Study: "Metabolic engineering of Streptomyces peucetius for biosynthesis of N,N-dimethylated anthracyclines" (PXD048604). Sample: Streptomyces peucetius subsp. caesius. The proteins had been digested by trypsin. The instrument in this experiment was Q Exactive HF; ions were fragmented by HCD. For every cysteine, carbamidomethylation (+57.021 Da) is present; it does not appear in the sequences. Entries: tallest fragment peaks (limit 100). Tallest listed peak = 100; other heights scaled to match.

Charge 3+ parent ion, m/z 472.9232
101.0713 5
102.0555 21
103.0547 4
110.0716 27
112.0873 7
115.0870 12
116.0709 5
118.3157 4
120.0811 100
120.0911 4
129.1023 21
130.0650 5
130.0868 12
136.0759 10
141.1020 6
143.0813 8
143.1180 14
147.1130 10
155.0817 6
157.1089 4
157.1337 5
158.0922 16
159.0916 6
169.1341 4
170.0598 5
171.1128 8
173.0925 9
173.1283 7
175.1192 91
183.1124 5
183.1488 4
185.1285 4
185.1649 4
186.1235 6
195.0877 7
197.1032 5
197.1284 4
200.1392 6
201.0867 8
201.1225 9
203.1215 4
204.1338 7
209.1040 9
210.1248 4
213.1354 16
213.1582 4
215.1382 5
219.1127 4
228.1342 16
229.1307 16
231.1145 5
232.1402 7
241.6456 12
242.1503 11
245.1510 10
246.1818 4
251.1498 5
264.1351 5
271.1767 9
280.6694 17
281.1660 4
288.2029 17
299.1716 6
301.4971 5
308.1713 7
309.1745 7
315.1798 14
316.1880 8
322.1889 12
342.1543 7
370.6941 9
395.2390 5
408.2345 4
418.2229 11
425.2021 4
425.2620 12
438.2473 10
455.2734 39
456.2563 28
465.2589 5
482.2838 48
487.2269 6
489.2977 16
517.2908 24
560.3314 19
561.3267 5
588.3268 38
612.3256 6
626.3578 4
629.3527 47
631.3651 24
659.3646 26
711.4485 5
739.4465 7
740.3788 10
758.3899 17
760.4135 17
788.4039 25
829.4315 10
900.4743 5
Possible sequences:
  GRFGVAAEFGHIR (confidence 0.99)
Mods: none; Calculated mass: 1415.7422 Da; Share of listed intensity explained: 67%; Bond coverage: 9 of 12; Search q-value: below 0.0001; From protein: Glucokinase (OGH68_09320, A0ABY6I3V7); Position in protein: 147-159; Organism: Streptomyces peucetius; Measured neutral mass: 1415.748 Da; Stretches of unproven order: G1-G4
Annotation:
102.06	immonium E
110.07	immonium H
112.09	immonium R-17
115.09	int. AA-28
120.08	immonium F
143.08	int. AA
143.12	int. VA-28
157.11	y1-18
158.09	y1-17
171.11	int. VA
173.09	int. AE-28
175.12	y1
195.09	int. GH
197.10	b2-17
201.09	int. AE
213.14	y3^2
228.13	int. GVA
241.65	y4^2
242.15	int. VAA
251.15	int. HI
271.18	y2-17
288.20	y2
299.17	int. GVAA
308.17	int. GHI
315.18	y5^2
342.15	int. FGH
370.69	y6-18^2
408.23	y3-17
418.22	b4
425.26	y3
465.26	y4-17
482.28	y4
489.30	a5
517.29	b5
560.33	a6
588.33	b6
612.33	y5-17
629.35	y5
631.37	a7
659.36	b7
740.38	y6-18
758.39	y6
760.41	a8
788.40	b8
829.43	y7
900.47	y8